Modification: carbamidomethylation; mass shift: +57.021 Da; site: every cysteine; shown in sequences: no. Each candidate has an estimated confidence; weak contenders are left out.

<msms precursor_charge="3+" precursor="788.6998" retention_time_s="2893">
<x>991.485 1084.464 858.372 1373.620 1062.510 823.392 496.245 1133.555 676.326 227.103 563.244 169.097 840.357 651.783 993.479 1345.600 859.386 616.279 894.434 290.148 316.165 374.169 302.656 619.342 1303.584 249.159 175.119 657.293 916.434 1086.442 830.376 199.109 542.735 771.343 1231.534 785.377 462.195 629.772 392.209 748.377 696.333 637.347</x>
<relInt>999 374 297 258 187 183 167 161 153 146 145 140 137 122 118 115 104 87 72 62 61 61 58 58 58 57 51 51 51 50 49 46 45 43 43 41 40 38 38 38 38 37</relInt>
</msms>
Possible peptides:
1) REGGEQGGSPEFAAPAFLTGDRD [firm, 99%]
PTMs: none
Precursor mass error: -0.1 ppm
Intensity explained: 82%
Measured neutral mass: 2363.078 Da
Residues whose order the peaks leave open: R1-Q6, P10-E11, G20-D21, R22-D23
Fragment annotation:
- y(2), 290.148
- y(4), 462.195
- y(5), 563.244
- y(6), 676.326
- y(7), 823.392
- y(8), 894.434
- y(9), 991.485
- y(9)++, 496.245
- y(10), 1062.510
- y(11), 1133.555
- b(6), 657.293
- b(8), 771.343
- b(9), 858.372
- b(11), 1084.464
- b(11)++, 542.735
- b(12), 1231.534
- b(12)++, 616.279
- b(13)++, 651.783
- b(14), 1373.620
- y(13)-H2O++, 696.333
- b(9)-H2O, 840.357
- a(9), 830.376
- AP internal, 169.097
- PE-CO internal, 199.109
- PE internal, 227.103
- PAF internal, 316.165
- PEF internal, 374.169

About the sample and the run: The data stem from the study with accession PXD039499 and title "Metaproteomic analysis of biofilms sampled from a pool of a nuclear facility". Conditions of this sample: organism: biofilm bacterial community (Sphingomonas, Caulobacter, Acidovorax); material: biofilm scraped from pool wall; setting: storage pool for radioactive materials in a nuclear facility. Proteolytic enzyme: trypsin. Measured on Q Exactive HF.